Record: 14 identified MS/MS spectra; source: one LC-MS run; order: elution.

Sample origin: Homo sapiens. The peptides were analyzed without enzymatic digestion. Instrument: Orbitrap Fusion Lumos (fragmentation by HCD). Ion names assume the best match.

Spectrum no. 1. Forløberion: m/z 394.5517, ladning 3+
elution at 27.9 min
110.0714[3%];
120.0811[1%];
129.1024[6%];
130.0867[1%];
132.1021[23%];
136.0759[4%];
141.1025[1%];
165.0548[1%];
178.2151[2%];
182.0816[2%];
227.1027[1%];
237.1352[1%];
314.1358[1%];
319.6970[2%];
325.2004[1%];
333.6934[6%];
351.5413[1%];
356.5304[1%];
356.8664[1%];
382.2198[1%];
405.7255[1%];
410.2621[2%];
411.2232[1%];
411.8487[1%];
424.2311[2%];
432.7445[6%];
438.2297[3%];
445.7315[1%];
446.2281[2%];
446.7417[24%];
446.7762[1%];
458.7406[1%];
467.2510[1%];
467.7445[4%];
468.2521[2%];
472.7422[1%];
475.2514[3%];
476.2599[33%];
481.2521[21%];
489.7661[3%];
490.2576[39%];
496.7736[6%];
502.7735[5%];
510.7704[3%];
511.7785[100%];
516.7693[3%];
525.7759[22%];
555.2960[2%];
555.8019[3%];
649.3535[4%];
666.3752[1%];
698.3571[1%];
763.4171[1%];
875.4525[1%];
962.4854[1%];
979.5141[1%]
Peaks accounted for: 132.1021: y1 +L, 555.8019: y10^2, 325.2004: b3 +APR, 382.2198: b4 +G, 666.3752: b6 +QR, 333.6934: b6^2, 446.7417: b8^2 +PE, 979.5141: b9 +S, 490.2576: b9^2, 525.7759: b10^2 +A, 649.3535: b6-NH3, 875.4525: b8-NH3, 438.2297: b8-NH3^2, 962.4854: b9-NH3, 481.2521: b9-H2O^2, 516.7693: b10-H2O^2, 141.1025: a2, 227.1027: internal-PE, 314.1358: internal-PES
What it could be:
* APRGQRPESAL (firm)
PTMs: none
Bonds covered: 7 of 10
Species: Homo sapiens
Observed mass: 1180.633 Da
Residues whose order the peaks leave open: P2-R3, Q5-R6, P7-E8

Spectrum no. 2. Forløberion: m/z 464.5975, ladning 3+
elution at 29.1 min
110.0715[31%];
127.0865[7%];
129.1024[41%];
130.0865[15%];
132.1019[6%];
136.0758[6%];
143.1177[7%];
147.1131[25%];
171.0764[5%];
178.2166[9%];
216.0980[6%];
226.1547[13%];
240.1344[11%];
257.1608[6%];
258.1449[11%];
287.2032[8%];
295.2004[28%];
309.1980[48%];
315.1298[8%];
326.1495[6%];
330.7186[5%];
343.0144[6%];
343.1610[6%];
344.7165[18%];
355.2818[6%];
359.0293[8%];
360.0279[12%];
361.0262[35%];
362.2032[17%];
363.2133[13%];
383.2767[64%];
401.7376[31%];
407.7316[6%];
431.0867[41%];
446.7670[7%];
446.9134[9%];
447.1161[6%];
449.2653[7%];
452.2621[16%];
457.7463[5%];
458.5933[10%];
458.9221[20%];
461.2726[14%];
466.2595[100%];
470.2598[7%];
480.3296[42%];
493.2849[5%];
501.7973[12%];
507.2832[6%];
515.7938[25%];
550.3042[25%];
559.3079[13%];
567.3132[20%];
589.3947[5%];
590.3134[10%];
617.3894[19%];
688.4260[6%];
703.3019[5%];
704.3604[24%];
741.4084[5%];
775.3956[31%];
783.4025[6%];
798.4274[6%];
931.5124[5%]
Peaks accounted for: 147.1131: y1 +K, 362.2032: y3 +SQ, 461.2726: y4 +V, 590.3134: y5 +E, 704.3604: y6 +N, 775.3956: y7 +A, 383.2767: b3 +RLL, 480.3296: b4 +P, 617.3894: b5 +H, 309.1980: b5^2, 688.4260: b6 +A, 344.7165: b6^2, 401.7376: b7^2 +N, 931.5124: b8 +E, 466.2595: b8^2, 515.7938: b9^2 +V, 559.3079: b10^2 +S, 129.1024: y1-H2O, 130.0865: y1-NH3, 257.1608: y2-H2O, 258.1449: y2-NH3, 127.0865: b2-NH3^2, 457.7463: b8-NH3^2, 507.2832: b9-NH3^2, 550.3042: b10-H2O^2, 355.2818: a3, 589.3947: a5, 458.5933: precursor-H2O^3, 458.9221: precursor-NH3^3, 216.0980: internal-SQ, 315.1298: internal-ANE, 343.1610: internal-NEV, 110.0715: Imm-H
What it could be:
* RLLPHANEVSQK (firm)
PTMs: none
Bonds covered: 9 of 11
Species: Homo sapiens
Observed mass: 1390.771 Da
Residues whose order the peaks leave open: R1-L3
Apparently also in the isolation window: KPHPPPSGL (2+, m/z 465.26): 132.1019: y1, 226.1547: b2, 363.2133: b3, 470.2598: y5, 567.3132: y6, 741.4084: b7, 798.4274: b8

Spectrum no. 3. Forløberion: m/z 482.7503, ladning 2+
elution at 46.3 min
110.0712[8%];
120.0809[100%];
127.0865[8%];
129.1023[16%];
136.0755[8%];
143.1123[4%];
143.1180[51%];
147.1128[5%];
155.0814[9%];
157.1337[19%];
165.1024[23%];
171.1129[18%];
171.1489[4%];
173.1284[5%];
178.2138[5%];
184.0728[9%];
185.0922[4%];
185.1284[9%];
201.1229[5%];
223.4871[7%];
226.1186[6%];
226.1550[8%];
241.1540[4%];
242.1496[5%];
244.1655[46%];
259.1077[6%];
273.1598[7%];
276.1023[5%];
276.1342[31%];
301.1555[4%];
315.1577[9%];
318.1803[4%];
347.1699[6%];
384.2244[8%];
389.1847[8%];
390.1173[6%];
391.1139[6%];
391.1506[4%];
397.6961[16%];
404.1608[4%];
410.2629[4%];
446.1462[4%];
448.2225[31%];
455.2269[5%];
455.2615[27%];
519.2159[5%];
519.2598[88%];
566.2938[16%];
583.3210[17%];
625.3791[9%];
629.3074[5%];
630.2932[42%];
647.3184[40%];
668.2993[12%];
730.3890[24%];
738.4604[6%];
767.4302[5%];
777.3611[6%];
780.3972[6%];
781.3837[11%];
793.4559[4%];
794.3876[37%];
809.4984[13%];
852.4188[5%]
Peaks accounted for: 147.1128: y1 +K, 244.1655: y2 +P, 448.2225: y4 +GM[Oxidation], 519.2598: y5 +A, 647.3184: y6 +Q, 794.3876: y7 +F, 397.6961: y7^2, 171.1129: b2 +GL, 318.1803: b3 +F, 129.1023: y1-H2O, 226.1550: y2-H2O, 384.2244: y4-CH4SO, 455.2615: y5-CH4SO, 583.3210: y6-CH4SO, 630.2932: y6-NH3, 730.3890: y7-CH4SO, 777.3611: y7-NH3, 389.1847: y7-NH3^2, 143.1180: a2, 276.1023: internal-AGM[Oxidation], 276.1342: internal-FQ, 347.1699: internal-FQA, 404.1608: internal-QAGM[Oxidation], 120.0809: Imm-F
What it could be:
* GLFQAGM[Oxidation]PK (firm)
PTMs: oxidation on M7
Bonds covered: 6 of 8
Species: Homo sapiens
Observed mass: 963.486 Da
Residues whose order the peaks leave open: G1-L2, G6-M7

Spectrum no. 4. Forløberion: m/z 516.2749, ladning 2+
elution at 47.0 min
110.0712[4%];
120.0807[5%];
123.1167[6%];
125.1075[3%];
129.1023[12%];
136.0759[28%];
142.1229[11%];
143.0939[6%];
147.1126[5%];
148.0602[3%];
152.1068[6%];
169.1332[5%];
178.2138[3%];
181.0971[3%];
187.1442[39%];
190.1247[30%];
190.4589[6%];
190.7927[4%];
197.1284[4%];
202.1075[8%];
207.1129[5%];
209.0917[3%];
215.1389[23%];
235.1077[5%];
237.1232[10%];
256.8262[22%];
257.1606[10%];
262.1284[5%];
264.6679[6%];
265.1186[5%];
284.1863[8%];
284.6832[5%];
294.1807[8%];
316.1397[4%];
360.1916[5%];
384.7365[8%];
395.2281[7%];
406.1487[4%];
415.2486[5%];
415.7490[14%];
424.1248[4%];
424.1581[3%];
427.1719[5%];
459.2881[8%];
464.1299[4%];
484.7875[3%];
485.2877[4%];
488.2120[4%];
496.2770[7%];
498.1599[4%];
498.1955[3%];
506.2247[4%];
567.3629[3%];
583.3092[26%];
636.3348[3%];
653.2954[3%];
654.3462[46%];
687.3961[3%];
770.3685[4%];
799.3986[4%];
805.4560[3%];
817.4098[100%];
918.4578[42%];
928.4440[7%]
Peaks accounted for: 147.1126: y1 +K, 294.1807: y2 +F, 395.2281: y3 +T, 496.2770: y4 +T, 583.3092: y5 +S, 654.3462: y6 +A, 817.4098: y7 +Y, 918.4578: y8 +T, 215.1389: b2 +LT, 129.1023: y1-H2O, 636.3348: y6-H2O, 799.3986: y7-H2O, 197.1284: b2-H2O, 360.1916: b3-H2O, 187.1442: a2, 207.1129: internal-YA-CO, 235.1077: internal-YA, 237.1232: internal-TY-CO, 265.1186: internal-TY, 120.0807: Imm-F, 136.0759: Imm-Y
What it could be:
* LTYASTTFK (firm)
PTMs: none
Bonds covered: 8 of 8
Species: Homo sapiens
Observed mass: 1030.535 Da
Residues whose order the peaks leave open: none

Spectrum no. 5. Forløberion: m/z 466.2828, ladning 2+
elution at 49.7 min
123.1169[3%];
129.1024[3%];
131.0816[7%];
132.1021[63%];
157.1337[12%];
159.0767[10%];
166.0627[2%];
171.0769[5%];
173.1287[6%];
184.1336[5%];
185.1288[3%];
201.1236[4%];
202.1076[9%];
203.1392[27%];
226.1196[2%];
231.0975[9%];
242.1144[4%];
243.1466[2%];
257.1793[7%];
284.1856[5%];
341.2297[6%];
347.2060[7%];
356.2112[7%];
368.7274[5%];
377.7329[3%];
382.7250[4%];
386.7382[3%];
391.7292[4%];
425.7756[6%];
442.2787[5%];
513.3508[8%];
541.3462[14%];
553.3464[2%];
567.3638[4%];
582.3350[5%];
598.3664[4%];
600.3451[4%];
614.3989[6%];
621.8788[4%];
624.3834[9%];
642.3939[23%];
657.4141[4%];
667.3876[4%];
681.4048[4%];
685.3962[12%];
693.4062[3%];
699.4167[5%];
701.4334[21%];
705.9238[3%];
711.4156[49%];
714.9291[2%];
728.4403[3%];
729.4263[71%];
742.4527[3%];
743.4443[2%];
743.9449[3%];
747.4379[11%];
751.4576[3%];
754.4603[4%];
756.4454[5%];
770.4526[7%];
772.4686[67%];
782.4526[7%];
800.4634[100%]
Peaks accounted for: 132.1021: y1 +L, 203.1392: y2 +A, 747.4379: y7, 185.1288: b2 +AI, 341.2297: b3 +R, 442.2787: b4 +T, 541.3462: b5 +V, 642.3939: b6 +T, 729.4263: b7 +S, 800.4634: b8 +A, 624.3834: b6-H2O, 711.4156: b7-H2O, 356.2112: b7-H2O^2, 782.4526: b8-H2O, 391.7292: b8-H2O^2, 157.1337: a2, 513.3508: a5, 614.3989: a6, 701.4334: a7, 772.4686: a8, 131.0816: internal-SA-CO, 159.0767: internal-SA, 173.1287: internal-TV-CO, 201.1236: internal-TV
What it could be:
* AIRTVTSAL (firm)
PTMs: none
Bonds covered: 7 of 8
Species: Homo sapiens
Observed mass: 930.551 Da
Residues whose order the peaks leave open: A1-I2

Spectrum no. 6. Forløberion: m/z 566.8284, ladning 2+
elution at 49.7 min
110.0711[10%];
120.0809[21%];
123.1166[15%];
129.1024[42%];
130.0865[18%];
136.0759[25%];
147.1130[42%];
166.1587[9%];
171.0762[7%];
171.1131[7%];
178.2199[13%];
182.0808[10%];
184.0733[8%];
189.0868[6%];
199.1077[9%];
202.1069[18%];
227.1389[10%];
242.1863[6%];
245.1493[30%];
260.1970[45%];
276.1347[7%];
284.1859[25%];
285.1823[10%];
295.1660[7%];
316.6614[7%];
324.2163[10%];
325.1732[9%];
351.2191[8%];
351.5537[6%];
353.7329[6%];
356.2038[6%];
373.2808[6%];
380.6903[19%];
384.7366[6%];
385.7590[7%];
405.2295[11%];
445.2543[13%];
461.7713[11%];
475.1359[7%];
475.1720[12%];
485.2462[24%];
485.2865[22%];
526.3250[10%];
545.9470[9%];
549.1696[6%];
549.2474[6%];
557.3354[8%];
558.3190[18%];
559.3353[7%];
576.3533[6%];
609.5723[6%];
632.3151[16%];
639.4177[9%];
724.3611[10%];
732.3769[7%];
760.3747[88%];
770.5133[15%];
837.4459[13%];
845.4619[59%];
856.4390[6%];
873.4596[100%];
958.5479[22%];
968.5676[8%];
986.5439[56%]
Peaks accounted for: 147.1130: y1 +K, 260.1970: y2 +L, 373.2808: y3 +I, 356.2038: b3 +RQA, 485.2462: b4 +E, 632.3151: b5 +F, 316.6614: b5^2, 760.3747: b6 +Q, 380.6903: b6^2, 873.4596: b7 +I, 986.5439: b8 +L, 129.1024: y1-H2O, 130.0865: y1-NH3, 242.1863: y2-H2O, 856.4390: b7-NH3, 732.3769: a6, 845.4619: a7, 958.5479: a8, 558.3190: precursor-NH3^2, 276.1347: internal-FQ, 120.0809: Imm-F
What it could be:
* RQAEFQILK (firm)
PTMs: none
Bonds covered: 6 of 8
Species: Homo sapiens
Observed mass: 1131.642 Da
Residues whose order the peaks leave open: R1-A3

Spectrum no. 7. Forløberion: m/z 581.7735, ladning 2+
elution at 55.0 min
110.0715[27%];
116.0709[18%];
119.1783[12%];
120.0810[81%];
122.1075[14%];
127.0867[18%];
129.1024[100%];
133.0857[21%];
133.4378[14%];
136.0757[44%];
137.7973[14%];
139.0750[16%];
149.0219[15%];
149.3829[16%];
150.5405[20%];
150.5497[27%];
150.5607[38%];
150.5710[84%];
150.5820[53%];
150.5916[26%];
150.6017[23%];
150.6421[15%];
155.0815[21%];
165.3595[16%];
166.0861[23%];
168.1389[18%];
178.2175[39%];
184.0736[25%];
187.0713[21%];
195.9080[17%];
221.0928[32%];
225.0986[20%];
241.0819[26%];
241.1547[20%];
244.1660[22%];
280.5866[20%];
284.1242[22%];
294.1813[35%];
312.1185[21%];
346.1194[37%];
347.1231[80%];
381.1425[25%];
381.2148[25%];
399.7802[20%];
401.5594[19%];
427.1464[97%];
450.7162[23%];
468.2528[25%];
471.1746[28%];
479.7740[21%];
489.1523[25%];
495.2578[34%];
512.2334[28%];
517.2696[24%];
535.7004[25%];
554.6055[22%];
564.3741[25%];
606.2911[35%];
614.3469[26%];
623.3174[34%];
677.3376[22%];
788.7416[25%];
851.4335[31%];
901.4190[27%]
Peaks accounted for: 166.0861: y1 +F, 294.1813: y2 +K, 381.2148: y3 +S, 495.2578: y4 +N, 623.3174: y5 +Q, 851.4335: y7 +DI, 241.0819: b2 +[Gln->pyro-Glu]-QE, 312.1185: b3 +A, 427.1464: b4 +D, 606.2911: y5-NH3, 284.1242: a3, 120.0810: Imm-F
What it could be:
* [Gln->pyro-Glu]-QEADIQNSKF (firm)
PTMs: cyclisation to pyroglutamate on the N-terminus
Bonds covered: 8 of 9
Species: Homo sapiens
Observed mass: 1161.532 Da
Residues whose order the peaks leave open: Q1-E2

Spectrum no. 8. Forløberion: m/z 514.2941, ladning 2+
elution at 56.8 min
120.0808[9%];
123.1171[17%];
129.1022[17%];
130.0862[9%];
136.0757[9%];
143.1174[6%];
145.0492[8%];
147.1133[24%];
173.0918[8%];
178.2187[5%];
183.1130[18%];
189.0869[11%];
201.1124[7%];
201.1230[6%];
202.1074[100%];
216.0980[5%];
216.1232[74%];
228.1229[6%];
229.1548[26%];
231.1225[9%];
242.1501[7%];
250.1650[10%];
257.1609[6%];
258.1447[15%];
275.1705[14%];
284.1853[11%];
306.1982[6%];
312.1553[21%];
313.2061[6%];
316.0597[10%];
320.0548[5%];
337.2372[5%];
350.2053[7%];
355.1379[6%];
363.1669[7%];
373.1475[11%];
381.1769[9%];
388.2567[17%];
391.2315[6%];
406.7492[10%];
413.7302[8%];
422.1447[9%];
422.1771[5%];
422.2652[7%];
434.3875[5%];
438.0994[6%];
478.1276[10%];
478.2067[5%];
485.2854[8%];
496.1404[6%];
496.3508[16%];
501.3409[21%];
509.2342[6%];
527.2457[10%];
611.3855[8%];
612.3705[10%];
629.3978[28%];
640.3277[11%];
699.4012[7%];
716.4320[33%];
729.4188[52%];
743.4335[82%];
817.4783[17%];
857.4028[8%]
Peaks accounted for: 147.1133: y1 +K, 275.1705: y2 +Q, 388.2567: y3 +L, 501.3409: y4 +I, 629.3978: y5 +Q, 716.4320: y6 +S, 817.4783: y7 +T, 312.1553: b3 +[Gln->pyro-Glu]-QVT, 527.2457: b5 +SQ, 640.3277: b6 +I, 129.1022: y1-H2O, 130.0862: y1-NH3, 257.1609: y2-H2O, 258.1447: y2-NH3, 612.3705: y5-NH3, 699.4012: y6-NH3, 350.2053: y6-NH3^2, 381.1769: b4-H2O, 509.2342: b5-H2O, 183.1130: a2
What it could be:
* [Gln->pyro-Glu]-QVTSQILQK (firm)
PTMs: cyclisation to pyroglutamate on the N-terminus
Bonds covered: 7 of 8
Species: Homo sapiens
Observed mass: 1026.574 Da
Residues whose order the peaks leave open: Q1-V2

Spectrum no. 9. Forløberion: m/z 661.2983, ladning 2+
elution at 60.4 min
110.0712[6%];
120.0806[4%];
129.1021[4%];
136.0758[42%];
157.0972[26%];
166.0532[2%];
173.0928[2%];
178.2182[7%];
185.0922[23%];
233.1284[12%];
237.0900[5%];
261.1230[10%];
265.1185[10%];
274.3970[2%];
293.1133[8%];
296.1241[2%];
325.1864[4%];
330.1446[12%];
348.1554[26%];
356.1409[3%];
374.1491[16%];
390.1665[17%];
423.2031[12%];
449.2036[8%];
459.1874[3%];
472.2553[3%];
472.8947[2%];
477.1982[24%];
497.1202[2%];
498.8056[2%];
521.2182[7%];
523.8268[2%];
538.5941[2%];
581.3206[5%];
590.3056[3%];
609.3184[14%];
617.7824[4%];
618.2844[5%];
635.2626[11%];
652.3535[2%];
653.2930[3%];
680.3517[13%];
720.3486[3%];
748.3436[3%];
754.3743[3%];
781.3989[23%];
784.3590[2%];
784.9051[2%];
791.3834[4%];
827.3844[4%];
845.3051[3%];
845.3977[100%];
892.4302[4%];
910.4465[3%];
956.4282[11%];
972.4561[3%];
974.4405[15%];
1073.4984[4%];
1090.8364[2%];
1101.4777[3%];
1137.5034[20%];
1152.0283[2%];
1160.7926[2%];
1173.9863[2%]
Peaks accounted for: 166.0532: y1 +M[Oxidation], 237.0900: y2 +A, 374.1491: y3 +H, 521.2182: y4 +F, 635.2626: y5 +N, 748.3436: y6 +L, 845.3977: y7 +P, 423.2031: y7^2, 974.4405: y8 +E, 1137.5034: y9 +Y, 617.7824: y10^2 +P, 185.0922: b2 +SP, 348.1554: b3 +Y, 477.1982: b4 +E, 173.0928: y2-CH4SO, 356.1409: y3-H2O, 781.3989: y7-CH4SO, 910.4465: y8-CH4SO, 956.4282: y8-H2O, 1073.4984: y9-CH4SO, 330.1446: b3-H2O, 459.1874: b4-H2O, 784.3590: b7-NH3, 157.0972: a2, 449.2036: a4, 233.1284: internal-PY-CO, 261.1230: internal-PY, 265.1185: internal-YE-CO, 293.1133: internal-YE, 325.1864: internal-PLN, 390.1665: internal-PYE, 472.2553: internal-PLNF, 609.3184: internal-PLNFH, 680.3517: internal-PLNFHA, 110.0712: Imm-H, 120.0806: Imm-F, 136.0758: Imm-Y, 618.2844: y10^2 M+1
What it could be:
* SPYEPLNFHAM[Oxidation] (firm)
PTMs: oxidation on M11
Bonds covered: 10 of 10
Species: Homo sapiens
Observed mass: 1320.582 Da
Residues whose order the peaks leave open: none

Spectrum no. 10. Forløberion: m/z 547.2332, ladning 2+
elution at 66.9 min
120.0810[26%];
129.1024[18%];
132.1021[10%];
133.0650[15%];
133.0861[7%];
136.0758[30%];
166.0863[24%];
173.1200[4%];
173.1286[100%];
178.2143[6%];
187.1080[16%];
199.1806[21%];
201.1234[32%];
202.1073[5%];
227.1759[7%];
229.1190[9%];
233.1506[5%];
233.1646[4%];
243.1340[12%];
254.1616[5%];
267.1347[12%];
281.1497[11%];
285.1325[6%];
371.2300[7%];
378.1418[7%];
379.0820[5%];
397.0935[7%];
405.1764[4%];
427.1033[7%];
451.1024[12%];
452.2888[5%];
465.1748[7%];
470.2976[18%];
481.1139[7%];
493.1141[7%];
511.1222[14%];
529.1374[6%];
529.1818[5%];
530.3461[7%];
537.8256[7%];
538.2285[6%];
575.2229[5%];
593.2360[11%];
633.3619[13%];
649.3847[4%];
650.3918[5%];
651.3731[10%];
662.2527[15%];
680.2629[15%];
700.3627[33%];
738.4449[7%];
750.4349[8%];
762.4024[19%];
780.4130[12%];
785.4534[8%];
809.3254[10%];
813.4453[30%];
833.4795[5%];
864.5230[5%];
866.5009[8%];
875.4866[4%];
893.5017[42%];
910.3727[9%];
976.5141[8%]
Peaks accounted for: 166.0863: y1 +F, 267.1347: y2 +T, 378.1418: b3 +[Gln->pyro-Glu]-QEH, 465.1748: b4 +S, 593.2360: b5 +Q, 680.2629: b6 +S, 575.2229: b5-H2O, 662.2527: b6-H2O, 809.3254: b7-H2O, 910.3727: b8-H2O, 538.2285: precursor-H2O^2, 120.0810: Imm-F
What it could be:
* [Gln->pyro-Glu]-QEHSQSFTF (firm)
PTMs: cyclisation to pyroglutamate on the N-terminus
Bonds covered: 6 of 8
Species: Homo sapiens
Observed mass: 1092.452 Da
Residues whose order the peaks leave open: Q1-H3

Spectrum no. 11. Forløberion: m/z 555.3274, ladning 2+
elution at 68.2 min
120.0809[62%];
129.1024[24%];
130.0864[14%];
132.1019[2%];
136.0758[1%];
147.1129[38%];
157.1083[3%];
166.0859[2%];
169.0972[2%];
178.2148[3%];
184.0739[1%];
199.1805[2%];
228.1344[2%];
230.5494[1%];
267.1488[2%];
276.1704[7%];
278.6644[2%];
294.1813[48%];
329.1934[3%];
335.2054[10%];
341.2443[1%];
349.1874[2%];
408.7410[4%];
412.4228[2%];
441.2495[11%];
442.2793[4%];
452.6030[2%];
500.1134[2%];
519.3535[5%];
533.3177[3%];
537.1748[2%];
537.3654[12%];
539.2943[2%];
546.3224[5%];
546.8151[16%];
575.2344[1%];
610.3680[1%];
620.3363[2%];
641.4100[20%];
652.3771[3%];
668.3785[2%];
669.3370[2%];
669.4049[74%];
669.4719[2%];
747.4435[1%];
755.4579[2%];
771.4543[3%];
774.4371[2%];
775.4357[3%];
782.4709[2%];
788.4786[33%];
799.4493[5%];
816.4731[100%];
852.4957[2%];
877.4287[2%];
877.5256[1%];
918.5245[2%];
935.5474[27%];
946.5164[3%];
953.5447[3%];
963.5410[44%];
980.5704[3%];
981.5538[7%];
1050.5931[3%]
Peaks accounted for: 147.1129: y1 +K, 294.1813: y2 +F, 441.2495: y3 +F, 668.3785: y5 +NL, 852.4957: y7 +AL, 953.5447: y8 +T, 329.1934: b3 +RTA, 442.2793: b4 +L, 278.6644: b5^2 +N, 669.4049: b6 +L, 335.2054: b6^2, 816.4731: b7 +F, 408.7410: b7^2, 963.5410: b8 +F, 129.1024: y1-H2O, 130.0864: y1-NH3, 276.1704: y2-H2O, 539.2943: b5-NH3, 652.3771: b6-NH3, 799.4493: b7-NH3, 946.5164: b8-NH3, 641.4100: a6, 788.4786: a7, 935.5474: a8, 546.3224: precursor-H2O^2, 546.8151: precursor-NH3^2, 228.1344: internal-LN, 120.0809: Imm-F
What it could be:
* RTALNLFFK (firm)
PTMs: none
Bonds covered: 8 of 8
Species: Homo sapiens
Observed mass: 1108.640 Da
Residues whose order the peaks leave open: none

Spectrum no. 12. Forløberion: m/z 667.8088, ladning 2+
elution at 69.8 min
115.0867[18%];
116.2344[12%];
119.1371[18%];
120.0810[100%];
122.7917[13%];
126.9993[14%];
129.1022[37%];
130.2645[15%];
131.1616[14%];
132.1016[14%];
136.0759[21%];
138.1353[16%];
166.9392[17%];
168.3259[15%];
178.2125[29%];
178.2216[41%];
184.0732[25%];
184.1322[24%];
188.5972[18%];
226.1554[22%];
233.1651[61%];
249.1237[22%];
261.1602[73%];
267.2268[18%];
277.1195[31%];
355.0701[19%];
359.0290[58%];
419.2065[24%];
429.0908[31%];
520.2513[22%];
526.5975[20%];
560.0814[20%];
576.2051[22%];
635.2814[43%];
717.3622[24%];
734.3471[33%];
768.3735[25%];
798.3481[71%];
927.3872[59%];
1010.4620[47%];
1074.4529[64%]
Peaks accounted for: 419.2065: y3 +PRM[Oxidation], 520.2513: y4 +T, 635.2814: y5 +D, 798.3481: y6 +Y, 927.3872: y7 +E, 1074.4529: y8 +F, 261.1602: b2 +FL, 734.3471: y6-CH4SO, 1010.4620: y8-CH4SO, 233.1651: a2, 249.1237: internal-FE-CO, 277.1195: internal-FE, 120.0810: Imm-F, 136.0759: Imm-Y
What it could be:
* FLFEYDTPRM[Oxidation] (firm)
PTMs: oxidation on M10
Bonds covered: 6 of 9
Species: Homo sapiens
Observed mass: 1333.603 Da
Residues whose order the peaks leave open: F1-L2, P8-M10

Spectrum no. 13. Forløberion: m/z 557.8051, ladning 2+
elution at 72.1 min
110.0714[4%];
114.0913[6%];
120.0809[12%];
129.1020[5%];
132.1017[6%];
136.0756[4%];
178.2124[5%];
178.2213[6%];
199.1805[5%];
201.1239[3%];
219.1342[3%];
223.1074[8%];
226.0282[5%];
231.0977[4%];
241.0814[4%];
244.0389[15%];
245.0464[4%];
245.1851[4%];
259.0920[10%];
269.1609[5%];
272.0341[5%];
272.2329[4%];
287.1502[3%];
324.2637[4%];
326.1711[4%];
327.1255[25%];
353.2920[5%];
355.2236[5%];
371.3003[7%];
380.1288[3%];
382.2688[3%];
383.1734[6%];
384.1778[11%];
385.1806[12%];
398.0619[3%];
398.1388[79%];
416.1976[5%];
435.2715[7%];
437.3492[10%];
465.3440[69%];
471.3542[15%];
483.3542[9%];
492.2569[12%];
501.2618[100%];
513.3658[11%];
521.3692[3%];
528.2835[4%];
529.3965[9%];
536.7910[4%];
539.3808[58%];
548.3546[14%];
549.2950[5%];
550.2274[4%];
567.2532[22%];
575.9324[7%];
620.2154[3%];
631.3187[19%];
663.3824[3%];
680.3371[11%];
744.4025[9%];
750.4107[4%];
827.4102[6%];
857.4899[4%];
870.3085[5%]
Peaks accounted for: 132.1017: y1 +L, 435.2715: y3 +FR, 548.3546: y4 +I, 663.3824: y5 +D, 750.4107: y6 +S, 567.2532: b5, 680.3371: b6 +I, 827.4102: b7 +F, 492.2569: b8^2 +R, 114.0913: y1-H2O, 550.2274: b5-NH3, 549.2950: precursor-NH3^2, 120.0809: Imm-F
What it could be:
* [Gln->pyro-Glu]-QPRSDIFRL (good)
PTMs: cyclisation to pyroglutamate on the N-terminus
Bonds covered: 6 of 8
Species: Homo sapiens
Observed mass: 1113.596 Da
Residues whose order the peaks leave open: Q1-R3

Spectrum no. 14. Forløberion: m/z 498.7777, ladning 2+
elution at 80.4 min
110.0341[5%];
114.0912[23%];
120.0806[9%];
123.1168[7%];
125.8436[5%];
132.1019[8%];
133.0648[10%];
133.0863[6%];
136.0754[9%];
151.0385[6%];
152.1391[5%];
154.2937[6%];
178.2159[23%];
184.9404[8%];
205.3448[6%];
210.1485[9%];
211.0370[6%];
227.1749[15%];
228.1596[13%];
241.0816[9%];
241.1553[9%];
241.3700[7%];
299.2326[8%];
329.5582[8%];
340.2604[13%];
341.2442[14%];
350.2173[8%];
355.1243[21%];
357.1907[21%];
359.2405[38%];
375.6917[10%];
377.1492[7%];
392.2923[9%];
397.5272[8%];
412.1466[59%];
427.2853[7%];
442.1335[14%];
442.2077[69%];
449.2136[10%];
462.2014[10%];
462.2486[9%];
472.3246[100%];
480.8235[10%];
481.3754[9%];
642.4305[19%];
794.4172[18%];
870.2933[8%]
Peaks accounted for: 132.1019: y1 +L, 359.2405: y3 +RA, 472.3246: y4 +L, 642.4305: y6 +GL, 241.0816: b2 +[Gln->pyro-Glu]-QE, 355.1243: b3 +N, 412.1466: b4 +G, 794.4172: b7 +LLR, 114.0912: y1-H2O
What it could be:
* [Gln->pyro-Glu]-QENGLLRAL (firm)
PTMs: cyclisation to pyroglutamate on the N-terminus
Bonds covered: 7 of 8
Species: Homo sapiens
Observed mass: 995.541 Da
Residues whose order the peaks leave open: Q1-E2